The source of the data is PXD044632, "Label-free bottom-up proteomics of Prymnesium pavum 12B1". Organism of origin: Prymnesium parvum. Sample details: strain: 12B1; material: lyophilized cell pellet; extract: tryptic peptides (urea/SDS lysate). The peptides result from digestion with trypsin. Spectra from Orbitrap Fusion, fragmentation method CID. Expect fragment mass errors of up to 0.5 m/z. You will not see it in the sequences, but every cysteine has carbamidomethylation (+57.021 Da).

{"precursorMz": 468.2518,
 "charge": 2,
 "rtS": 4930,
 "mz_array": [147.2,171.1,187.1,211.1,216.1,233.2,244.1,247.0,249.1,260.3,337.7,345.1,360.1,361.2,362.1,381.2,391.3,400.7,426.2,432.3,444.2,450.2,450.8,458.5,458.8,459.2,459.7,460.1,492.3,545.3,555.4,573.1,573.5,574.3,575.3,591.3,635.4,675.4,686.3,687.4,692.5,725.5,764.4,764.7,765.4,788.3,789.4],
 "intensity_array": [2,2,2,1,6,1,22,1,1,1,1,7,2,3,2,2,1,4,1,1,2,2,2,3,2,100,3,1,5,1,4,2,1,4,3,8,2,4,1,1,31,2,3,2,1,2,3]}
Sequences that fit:
1. GWTVTMLK (confidence 99%)
Chemical formula: C43H70N10O11S
Calculated mass: 934.4946 Da
Explained intensity: 74%
Source protein: U-box domain-containing protein (AB1Y20_011561, A0AB34IGV7)
Position in protein: 434-441
Neutral mass: 934.489 Da
Residues whose order the peaks leave open: G1-W2, T5-L7
Assigned peaks: 216.1 = a2+, 244.1 = b2+, 345.1 = b3+, 444.2 = b4+, 459.2 = p-H2O++, 492.3 = y4+, 574.3 = y5-NH3+, 591.3 = y5+, 675.4 = y6-NH3+, 692.5 = y6+, 789.4 = b7+